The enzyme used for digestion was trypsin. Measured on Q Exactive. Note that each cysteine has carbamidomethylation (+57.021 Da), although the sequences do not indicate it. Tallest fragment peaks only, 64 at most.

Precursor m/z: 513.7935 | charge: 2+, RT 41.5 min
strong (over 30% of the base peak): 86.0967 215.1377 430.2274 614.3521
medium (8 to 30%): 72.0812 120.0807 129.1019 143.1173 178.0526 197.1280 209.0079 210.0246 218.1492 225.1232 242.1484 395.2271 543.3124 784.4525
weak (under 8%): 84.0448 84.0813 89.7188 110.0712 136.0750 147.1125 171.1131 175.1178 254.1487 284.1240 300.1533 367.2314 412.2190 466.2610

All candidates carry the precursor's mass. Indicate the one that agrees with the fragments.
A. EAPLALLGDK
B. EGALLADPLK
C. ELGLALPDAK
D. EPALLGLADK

ELGLALPDAK, candidate C.

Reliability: 99%
Fragment matches:
147.1125 y1 +K
218.1492 y2 +A
430.2274 y4 +PD
543.3124 y5 +L
614.3521 y6 +A
784.4525 y8 +GL
300.1533 b3 +ELG
129.1019 y1-18
412.2190 y4-18
225.1232 b2-18
395.2271 b4-18
466.2610 b5-18
215.1377 a2
143.1173 LG-28 internal
171.1131 LG internal
242.1484 GLA internal
284.1240 PDA internal
84.0448 immonium E-18
84.0813 immonium K-17
86.0967 immonium L/I